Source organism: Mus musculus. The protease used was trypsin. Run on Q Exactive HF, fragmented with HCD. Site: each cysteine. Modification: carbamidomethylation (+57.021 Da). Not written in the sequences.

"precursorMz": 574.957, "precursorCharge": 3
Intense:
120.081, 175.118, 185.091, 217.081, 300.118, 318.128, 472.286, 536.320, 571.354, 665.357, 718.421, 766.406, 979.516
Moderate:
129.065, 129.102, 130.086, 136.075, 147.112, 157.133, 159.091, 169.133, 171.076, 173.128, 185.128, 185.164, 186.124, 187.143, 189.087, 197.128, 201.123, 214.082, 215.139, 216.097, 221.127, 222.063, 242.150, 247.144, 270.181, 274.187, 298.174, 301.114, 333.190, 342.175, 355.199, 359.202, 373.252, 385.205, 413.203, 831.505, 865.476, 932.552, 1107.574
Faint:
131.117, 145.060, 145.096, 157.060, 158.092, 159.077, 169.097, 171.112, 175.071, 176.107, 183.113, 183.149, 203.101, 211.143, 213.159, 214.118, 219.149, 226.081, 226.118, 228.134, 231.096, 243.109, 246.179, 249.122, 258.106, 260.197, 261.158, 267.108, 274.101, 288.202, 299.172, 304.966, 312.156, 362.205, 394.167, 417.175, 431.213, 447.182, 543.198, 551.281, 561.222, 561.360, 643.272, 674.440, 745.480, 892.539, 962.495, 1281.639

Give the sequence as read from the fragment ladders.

The precursor has m/z 574.957 and charge 3+, which gives a neutral mass of 1721.849 Da.

y ladder, read from the C-terminal end, beginning with water plus a proton (19.018):
y1 175.118: +156.100 = R
y2 274.187: +99.069 = V
y3 373.252: +99.065 = V
y4 536.320: +163.068 = Y
y5 665.357: +129.037 = E
y6 766.406: +101.049 = T
y7 865.476: +99.070 = V
y8 979.516: +114.040 = N
y9 1107.574: +128.058 = Q
y11 1281.639: +174.065 = maybe S + S
Subtract the last y ion from the whole peptide (MH+): 441.22 = a stretch of undetermined residues

For the b series, read from the N-terminus and start from a proton (1.007):
b2 185.091: +184.084 = possibly P + S
b3 298.174: +113.083 = L/I
b4 355.199: +57.025 = G

From b 355.199, y 1281.639 and the neutral mass: 87.03 = S

Putting the steps together: [gap 184.084]LGS[gap 174.065]QNVTEYVVR. This is not a full sequence. L = Leu or Ile.

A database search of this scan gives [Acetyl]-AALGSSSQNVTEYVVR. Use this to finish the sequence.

The gap of 184.084 is [Acetyl]-AA, calculated 184.085.
The gap of 174.065 is SS, calculated 174.064.
Calculated mass 1721.858 Da; observed 1721.849 Da.

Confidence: confident, 99%
Ion assignments:
y6: 766.406
b2: 185.091
y1: 175.118
y4: 536.320
y5: 665.357
y8: 979.516
b3: 298.174
imm Y: 136.075
y7: 865.476
QNV internal: 342.175
y2: 274.187
y3: 373.252
a3: 270.181
b4: 355.199
y9: 1107.574
ALG internal: 242.150
y1-NH3: 158.092
y8-NH3: 962.495
YVV internal: 362.205
y11: 1281.639
Likely interfering peptide: TDTLFVLPSR/2 at m/z 574.82, with b2 217.081, b3 318.128, y3 359.202, b4 431.213, y4 472.286, y5 571.354, y6 718.421, y7 831.505, y8 932.552